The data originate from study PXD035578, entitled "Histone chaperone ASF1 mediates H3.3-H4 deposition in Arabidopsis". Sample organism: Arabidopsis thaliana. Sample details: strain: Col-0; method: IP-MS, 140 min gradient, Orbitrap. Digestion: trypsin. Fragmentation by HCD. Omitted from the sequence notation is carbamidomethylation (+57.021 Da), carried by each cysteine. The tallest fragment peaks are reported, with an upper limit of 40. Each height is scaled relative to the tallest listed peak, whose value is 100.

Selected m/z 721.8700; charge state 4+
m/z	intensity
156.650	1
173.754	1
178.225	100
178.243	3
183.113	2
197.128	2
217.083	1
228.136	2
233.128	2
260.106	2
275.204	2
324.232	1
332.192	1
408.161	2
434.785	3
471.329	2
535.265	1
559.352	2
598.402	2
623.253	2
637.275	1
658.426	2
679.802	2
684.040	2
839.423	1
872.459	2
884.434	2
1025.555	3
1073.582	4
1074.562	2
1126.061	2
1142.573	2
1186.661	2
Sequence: INPYM[+15.9949]SNPCHIELILSEKEEPVKK
ID confidence: 60%
Neutral mass: 2883.451 Da
Fragment matches: b2 = 228.136 | y2 = 275.204 | y4 = 471.329 | y9 = 1073.582 | y10 = 1186.661